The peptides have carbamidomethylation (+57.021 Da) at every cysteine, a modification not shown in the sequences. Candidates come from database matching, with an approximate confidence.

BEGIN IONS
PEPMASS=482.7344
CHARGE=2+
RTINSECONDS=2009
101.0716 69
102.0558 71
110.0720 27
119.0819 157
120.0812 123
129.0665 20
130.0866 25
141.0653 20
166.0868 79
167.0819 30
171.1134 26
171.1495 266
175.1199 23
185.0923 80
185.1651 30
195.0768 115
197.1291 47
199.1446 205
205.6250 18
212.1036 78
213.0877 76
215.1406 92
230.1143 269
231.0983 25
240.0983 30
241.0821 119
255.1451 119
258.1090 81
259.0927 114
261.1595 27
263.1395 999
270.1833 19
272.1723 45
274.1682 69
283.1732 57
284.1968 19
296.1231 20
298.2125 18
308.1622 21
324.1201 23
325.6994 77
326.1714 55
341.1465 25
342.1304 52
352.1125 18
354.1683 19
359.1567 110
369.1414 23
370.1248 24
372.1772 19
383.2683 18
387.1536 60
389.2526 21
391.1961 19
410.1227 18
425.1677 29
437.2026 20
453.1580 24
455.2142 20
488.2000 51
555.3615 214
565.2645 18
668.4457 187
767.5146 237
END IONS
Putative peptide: TQEELTPF (confidence 98%)
Calculated monoisotopic mass: 963.4549 Da
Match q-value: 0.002
Measured neutral mass: 963.454 Da
Residues whose order the peaks leave open: T1-Q2, L5-T6
Marked peaks:
* 263.1395 = y2
* 230.1143 = b2
* 120.0812 = imm(F)
* 359.1567 = b3
* 166.0868 = y1
* 212.1036 = b2-H2O
* 213.0877 = b2-NH3
* 102.0558 = imm(E)
* 101.0716 = imm(Q)
* 387.1536 = int. QEE
* 342.1304 = b3-NH3
* 488.2000 = b4
* 341.1465 = b3-H2O
* 369.1414 = int. QEE-H2O
* 372.1772 = int. EEL
* 354.1683 = int. EEL-H2O

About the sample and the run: Protease: trypsin. MS/MS on Q Exactive, fragmentation by HCD.